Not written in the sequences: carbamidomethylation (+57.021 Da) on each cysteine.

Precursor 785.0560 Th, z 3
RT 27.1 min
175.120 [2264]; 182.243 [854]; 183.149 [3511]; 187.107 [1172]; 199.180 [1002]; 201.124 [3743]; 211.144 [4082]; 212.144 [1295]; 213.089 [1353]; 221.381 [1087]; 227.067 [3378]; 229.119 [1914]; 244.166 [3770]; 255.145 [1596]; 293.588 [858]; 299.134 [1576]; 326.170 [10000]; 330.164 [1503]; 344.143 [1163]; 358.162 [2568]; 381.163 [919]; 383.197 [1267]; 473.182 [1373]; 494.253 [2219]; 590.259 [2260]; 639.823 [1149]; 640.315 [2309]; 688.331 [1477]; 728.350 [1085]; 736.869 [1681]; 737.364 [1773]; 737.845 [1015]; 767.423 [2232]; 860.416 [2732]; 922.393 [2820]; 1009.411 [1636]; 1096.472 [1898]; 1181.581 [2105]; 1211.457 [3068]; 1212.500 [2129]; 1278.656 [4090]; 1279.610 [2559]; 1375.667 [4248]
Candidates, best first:
  [Delta:H(2)C(2)]-LADVSAPSGGPPPPHSPYSGPPSR (confidence 40%)
  something else (confidence 60%)
Measured neutral mass: 2352.146 Da
Annotated peaks: {"b3": 326.170, "y13": 1375.667, "y12": 1278.656, "b2": 211.144, "a2": 183.149, "y8": 860.416, "y1": 175.120, "b8": 767.423, "b5-H2O": 494.253, "y11": 1181.581, "y14 2+ isotope": 737.364, "y14 2+": 736.869, "int(PSGG)": 299.134, "y13 2+": 688.331, "b2 isotope": 212.144, "int(VS)": 187.107, "y12 2+": 639.823, "y14-NH3 2+": 728.350}

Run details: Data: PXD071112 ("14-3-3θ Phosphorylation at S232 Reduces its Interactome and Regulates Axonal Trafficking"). Taxonomy: Mus musculus. Sample conditions: material: cerebral cortex; genotype: 14-3-3θ S232A knock-in; sex: male; time: 3 months of age; extract: anti-14-3-3θ immunoprecipitation. The digesting enzyme was trypsin. Tandem mass spectra were obtained on LTQ Orbitrap Velos by means of HCD fragmentation.